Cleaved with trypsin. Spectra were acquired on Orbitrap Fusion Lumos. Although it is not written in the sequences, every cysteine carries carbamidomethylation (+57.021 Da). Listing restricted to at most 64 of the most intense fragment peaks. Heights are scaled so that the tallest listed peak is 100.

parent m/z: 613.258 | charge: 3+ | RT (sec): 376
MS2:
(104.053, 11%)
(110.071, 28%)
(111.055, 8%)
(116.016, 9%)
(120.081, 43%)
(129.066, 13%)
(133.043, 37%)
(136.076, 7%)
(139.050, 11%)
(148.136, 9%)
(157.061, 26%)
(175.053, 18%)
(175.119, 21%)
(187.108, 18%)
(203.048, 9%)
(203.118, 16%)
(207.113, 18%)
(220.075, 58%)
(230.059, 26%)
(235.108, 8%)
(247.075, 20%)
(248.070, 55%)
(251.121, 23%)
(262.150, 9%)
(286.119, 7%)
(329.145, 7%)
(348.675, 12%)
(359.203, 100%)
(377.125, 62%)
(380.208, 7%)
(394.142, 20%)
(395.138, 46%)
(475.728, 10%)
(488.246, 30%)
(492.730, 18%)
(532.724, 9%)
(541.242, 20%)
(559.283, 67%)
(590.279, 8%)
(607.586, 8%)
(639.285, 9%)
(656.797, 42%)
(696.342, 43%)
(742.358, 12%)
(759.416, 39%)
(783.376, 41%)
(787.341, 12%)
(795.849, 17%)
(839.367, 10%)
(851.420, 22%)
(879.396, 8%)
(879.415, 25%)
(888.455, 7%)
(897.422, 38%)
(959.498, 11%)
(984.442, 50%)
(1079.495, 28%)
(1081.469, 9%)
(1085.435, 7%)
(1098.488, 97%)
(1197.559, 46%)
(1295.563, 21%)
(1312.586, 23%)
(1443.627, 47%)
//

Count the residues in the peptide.
It has 16 residues.

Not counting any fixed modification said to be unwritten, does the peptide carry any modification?
No modification to report.

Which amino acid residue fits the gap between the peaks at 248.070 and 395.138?
The gap comes to 147.068. The residue that fits is phenylalanine (F), residue mass 147.068.

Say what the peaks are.
175.119: y1 +R, 262.150: y2 +S, 359.203: y3 +P, 488.246: y4 +E, 559.283: y5 +A, 696.342: y6 +H, 348.675: y6++, 783.376: y7 +S, 897.422: y8 +N, 984.442: y9 +S, 492.730: y9++, 1098.488: y10 +N, 1197.559: y11 +V, 1312.586: y12 +D, 656.797: y12++, 1443.627: y13 +M, 795.849: y14++ +F, 839.367: y15++ +S, 248.070: b2 +CS, 395.138: b3 +F, 1081.469: y10-NH3, 590.279: y11-H2O++, 1295.563: y12-NH3, 787.341: y14-NH3++, 230.059: b2-H2O, 377.125: b3-H2O, 133.043: a1, 220.075: a2, 607.586: precursor-NH3+++, 207.113: int SF-CO, 235.108: int SF, 247.075: int MD, 329.145: int DVN, 394.142: int FMD, 104.053: immonium M, 110.071: immonium H, 120.081: immonium F

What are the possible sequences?
- CSFMDVNSNSHAEPSR (prob. 0.99)

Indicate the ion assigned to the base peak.
m/z: 359.203 | Ion: y3 | Description: the last 3 residues (PSR), charge 1+

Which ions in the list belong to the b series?
b2 and b3.

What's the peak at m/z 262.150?
m/z 262.150 is due to y2, that is, the last 2 residues (SR), charge 1+.

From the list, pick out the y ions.
y1, y2, y3, y4, y5, y6, y7, y8, y9, y10, y11, y12, y13, y14 and y15.